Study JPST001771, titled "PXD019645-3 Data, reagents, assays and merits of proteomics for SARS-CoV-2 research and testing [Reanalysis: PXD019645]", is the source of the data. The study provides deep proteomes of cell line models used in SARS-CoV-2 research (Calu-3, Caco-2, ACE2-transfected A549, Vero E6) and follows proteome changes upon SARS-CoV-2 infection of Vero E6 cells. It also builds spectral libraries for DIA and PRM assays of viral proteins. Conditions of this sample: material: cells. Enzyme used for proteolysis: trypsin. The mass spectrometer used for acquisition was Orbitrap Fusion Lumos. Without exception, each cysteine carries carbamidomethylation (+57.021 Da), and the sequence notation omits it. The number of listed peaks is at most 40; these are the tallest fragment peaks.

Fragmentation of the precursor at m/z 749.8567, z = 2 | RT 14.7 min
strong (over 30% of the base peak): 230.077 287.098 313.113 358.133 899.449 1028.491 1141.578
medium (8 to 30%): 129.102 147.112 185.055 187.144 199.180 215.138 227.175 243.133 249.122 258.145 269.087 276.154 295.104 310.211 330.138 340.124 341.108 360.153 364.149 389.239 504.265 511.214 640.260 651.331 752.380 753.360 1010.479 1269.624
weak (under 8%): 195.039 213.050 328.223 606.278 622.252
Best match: DNGAIEFTFDLEK [very high, 99%]
PTMs: none
Formula: C67H99N15O24
Monoisotopic mass: 1497.6987 Da
Precursor error: +0.1 ppm
Bonds covered: 11 of 12
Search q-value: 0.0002
Precursor neutral mass: 1497.699 Da
Stretches of unproven order: D1-N2
Matched peaks:
129.102: y1-H2O
147.112: y1
213.050: b2-NH3
215.138: int(IE-CO)
230.077: b2
243.133: int(IE)
249.122: int(FT)
258.145: y2-H2O
269.087: b3-H2O
276.154: y2
287.098: b3
330.138: a4
340.124: b4-H2O
341.108: b4-NH3
358.133: b4
364.149: int(TFD)
389.239: y3
504.265: y4
511.214: int(FTFD)
651.331: y5
752.380: y6
899.449: y7
1010.479: y8-H2O
1028.491: y8
1141.578: y9
1269.624: y11